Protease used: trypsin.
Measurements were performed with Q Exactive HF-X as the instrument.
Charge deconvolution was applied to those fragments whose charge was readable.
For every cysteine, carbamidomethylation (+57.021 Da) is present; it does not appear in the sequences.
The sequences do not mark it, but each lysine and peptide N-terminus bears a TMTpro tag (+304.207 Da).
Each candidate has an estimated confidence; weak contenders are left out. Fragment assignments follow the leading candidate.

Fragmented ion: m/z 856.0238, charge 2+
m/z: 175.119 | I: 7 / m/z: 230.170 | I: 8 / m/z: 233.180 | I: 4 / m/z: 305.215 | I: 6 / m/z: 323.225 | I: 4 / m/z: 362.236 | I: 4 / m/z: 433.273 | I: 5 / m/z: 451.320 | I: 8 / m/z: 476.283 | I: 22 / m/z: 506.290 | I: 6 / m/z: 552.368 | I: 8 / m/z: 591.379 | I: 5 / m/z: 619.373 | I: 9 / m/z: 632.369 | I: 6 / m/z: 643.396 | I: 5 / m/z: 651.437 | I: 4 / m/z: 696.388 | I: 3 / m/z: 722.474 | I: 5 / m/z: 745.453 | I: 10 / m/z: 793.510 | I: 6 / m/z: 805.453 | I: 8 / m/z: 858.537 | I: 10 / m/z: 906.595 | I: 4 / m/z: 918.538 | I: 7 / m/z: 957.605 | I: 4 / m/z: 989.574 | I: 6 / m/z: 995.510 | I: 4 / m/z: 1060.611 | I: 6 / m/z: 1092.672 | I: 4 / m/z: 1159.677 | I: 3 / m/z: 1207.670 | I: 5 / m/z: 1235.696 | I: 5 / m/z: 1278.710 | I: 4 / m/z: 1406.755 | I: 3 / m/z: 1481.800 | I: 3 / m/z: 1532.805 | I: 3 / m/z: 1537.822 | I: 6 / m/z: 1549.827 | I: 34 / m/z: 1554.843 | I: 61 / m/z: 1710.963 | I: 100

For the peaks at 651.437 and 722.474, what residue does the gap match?
Subtraction gives 71.037, which matches the residue mass of alanine (A) (71.037).

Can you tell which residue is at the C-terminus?
K, that is, lysine.

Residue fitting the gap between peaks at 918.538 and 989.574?
The step is 71.036; alanine (A) has residue mass 71.037 and matches it.

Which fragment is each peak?
cleaved tag (305.22), y1 (451.32), b2 (506.29), y2 (552.37), a3 (591.38), b3 (619.37), y3 (651.44), y4 (722.47), y5 (793.51), b4 (805.45), y6 (906.60), b5 (918.54), b6 (989.57), b7 (1060.61), y7 (1092.67), b8 (1159.68)

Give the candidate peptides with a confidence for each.
SNIWLAAVTK (0.99)

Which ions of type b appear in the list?
b2, b3, b4, b5, b6, b7 and b8.

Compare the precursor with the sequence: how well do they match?
Theory gives m/z 856.0235; the error is then +0.3 ppm.